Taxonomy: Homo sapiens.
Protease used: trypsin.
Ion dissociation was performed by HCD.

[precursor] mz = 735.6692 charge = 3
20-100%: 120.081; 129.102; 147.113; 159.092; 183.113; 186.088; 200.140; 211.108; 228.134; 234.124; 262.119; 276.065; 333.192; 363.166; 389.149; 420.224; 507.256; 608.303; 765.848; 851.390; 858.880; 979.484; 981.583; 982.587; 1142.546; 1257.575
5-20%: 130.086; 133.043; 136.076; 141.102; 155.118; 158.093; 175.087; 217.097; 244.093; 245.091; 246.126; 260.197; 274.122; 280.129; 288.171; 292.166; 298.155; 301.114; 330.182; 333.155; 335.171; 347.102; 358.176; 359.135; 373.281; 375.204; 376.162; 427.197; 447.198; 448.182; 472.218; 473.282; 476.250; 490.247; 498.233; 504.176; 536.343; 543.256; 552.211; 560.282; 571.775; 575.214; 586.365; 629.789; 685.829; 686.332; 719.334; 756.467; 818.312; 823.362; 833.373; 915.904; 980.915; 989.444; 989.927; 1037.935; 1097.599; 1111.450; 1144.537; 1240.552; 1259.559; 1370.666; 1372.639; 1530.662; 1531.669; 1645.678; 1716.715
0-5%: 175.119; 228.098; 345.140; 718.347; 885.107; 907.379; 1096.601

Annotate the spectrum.
147.113	y1 +K
333.192	y2 +W
420.224	y3 +S
507.256	y4 +S
608.303	y5 +T
851.390	y7 +DQ
979.484	y8 +K
490.247	y8^2
1142.546	y9 +Y
571.775	y9^2
1257.575	y10 +D
1370.666	y11 +L
685.829	y11^2
765.848	y12^2 +C[Carbamidomethyl]
823.362	y13^2 +D
858.880	y14^2 +A
915.904	y15^2 +N
989.444	y16^2 +F
228.134	b2 +LN
375.204	b3 +F
560.282	b5 +NA
129.102	y1-H2O
130.086	y1-NH3
718.347	y6-H2O
719.334	y6-NH3
833.373	y7-H2O
1240.552	y10-NH3
980.915	y16-NH3^2
1037.935	y17-NH3^2
211.108	b2-NH3
358.176	b3-NH3
472.218	b4-NH3
543.256	b5-NH3
818.312	b7-NH3
200.140	a2
158.093	int. NA-CO
186.088	int. NA
234.124	int. NF-CO
244.093	int. DQ
246.126	int. C[Carbamidomethyl]L-CO
262.119	int. NF
274.122	int. C[Carbamidomethyl]L
276.065	int. DC[Carbamidomethyl]
292.166	int. YK
301.114	int. NAD
333.155	int. FNA
345.140	int. DQT
347.102	int. ADC[Carbamidomethyl]
376.162	int. NFN
389.149	int. DC[Carbamidomethyl]L
447.198	int. NFNA
448.182	int. FNAD
504.176	int. DC[Carbamidomethyl]LD
552.211	int. C[Carbamidomethyl]LDY
120.081	immonium F
133.043	immonium C(cam)
136.076	immonium Y
159.092	immonium W
686.332	y11^2 13C

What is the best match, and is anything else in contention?
LNFNADC[Carbamidomethyl]LDYKDQTSSWK (confident, 99%)

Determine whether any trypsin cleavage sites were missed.
Uncut after K11; total 1.